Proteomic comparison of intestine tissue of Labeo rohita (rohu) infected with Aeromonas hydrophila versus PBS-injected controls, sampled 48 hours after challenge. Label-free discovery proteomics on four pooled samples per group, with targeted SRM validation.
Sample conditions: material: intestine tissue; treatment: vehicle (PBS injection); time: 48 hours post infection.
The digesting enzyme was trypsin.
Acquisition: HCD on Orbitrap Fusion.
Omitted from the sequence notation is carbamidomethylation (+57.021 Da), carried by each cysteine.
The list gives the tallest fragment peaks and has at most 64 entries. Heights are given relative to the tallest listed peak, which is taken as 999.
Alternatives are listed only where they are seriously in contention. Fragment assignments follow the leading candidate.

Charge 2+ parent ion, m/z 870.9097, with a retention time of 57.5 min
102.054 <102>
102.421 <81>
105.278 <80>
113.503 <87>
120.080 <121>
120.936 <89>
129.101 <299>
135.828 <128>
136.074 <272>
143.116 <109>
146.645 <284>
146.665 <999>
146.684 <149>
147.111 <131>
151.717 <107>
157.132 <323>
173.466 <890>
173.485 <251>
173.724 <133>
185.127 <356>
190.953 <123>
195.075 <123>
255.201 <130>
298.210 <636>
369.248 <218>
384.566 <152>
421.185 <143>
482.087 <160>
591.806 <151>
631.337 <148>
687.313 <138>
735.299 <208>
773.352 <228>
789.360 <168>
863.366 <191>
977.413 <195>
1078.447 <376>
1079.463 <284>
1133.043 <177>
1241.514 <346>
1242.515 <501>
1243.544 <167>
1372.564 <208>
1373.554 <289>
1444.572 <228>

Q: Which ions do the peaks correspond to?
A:
b3: 298.210
y10 13C: 1242.515
y9: 1078.447
b2: 185.127
y10: 1241.514
a2: 157.132
y1-H2O: 129.101
Imm-Y: 136.074
b4: 369.248
y11: 1372.564
y6: 735.299
y8: 977.413
y7: 863.366
y3: 421.185
y1: 147.111

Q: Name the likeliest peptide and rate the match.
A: {"ALLAMYTNQADQCNK": "99%"}

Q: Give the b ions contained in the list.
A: b2, b3 and b4.

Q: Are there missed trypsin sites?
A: No.